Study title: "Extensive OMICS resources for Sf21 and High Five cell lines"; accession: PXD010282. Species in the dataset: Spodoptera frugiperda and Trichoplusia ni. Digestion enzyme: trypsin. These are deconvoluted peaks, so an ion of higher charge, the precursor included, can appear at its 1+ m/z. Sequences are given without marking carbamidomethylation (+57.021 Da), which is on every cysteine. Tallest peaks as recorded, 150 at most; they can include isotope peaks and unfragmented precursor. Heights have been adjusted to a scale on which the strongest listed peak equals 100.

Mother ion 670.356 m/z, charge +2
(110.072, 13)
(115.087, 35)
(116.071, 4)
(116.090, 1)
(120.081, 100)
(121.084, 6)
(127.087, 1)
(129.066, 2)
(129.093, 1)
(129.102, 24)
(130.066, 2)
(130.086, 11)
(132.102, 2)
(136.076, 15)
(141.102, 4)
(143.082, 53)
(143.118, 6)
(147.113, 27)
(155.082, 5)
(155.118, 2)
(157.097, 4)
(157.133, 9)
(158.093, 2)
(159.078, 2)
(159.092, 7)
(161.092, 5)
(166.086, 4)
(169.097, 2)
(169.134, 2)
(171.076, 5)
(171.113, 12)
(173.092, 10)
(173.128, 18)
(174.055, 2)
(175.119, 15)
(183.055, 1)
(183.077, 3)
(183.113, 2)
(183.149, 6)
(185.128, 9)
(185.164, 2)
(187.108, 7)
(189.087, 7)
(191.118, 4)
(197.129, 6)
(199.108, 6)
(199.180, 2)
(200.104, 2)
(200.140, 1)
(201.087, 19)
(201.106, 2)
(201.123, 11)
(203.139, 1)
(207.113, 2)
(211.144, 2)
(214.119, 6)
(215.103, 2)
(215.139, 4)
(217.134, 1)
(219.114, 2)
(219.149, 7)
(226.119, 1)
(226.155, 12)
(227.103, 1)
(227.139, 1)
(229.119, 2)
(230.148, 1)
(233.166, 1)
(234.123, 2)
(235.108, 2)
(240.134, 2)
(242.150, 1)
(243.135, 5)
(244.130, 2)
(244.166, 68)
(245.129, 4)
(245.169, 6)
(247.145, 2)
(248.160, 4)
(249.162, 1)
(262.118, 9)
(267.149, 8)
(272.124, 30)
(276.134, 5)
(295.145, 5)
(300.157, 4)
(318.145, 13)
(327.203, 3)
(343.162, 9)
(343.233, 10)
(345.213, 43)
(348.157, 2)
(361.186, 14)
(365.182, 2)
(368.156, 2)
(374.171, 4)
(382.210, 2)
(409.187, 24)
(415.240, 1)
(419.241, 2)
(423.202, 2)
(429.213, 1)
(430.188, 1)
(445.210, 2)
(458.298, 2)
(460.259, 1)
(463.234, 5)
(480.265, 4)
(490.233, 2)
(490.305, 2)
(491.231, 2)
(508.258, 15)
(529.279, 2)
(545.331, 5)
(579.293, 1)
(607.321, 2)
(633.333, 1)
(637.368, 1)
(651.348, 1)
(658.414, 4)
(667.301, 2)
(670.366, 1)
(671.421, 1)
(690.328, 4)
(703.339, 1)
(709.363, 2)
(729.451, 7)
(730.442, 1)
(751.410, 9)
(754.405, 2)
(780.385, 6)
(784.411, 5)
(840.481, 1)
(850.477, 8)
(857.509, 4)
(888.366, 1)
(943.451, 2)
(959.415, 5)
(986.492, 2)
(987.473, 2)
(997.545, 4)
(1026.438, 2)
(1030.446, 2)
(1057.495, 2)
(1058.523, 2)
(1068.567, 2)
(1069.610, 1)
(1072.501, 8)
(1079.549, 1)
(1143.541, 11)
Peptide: AAEAFVNFFVPK
Confidence in the match: 0.99
Not ruled out: none
Modified residues: none
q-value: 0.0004
Precursor neutral mass: 1338.697 Da
Ion assignments: 147.11 [y1], 244.17 [y2], 343.23 [y3], 490.31 [y4], 637.37 [y5], 751.41 [y6], 850.48 [y7], 997.55 [y8], 143.08 [b2], 272.12 [b3], 343.16 [b4], 490.23 [b5], 703.34 [b7], 129.10 [y1-H2O], 130.09 [y1-NH3], 226.16 [y2-H2O], 227.14 [y2-NH3], 115.09 [a2], 244.13 [a3], 348.16 [internal EAF], 361.19 [internal FVN], 409.19 [internal NFF], 508.26 [internal FVNF], 120.08 [imm(F)], 116.09 [a2 isotope], 121.08 [imm(F) isotope], 245.17 [y2 isotope]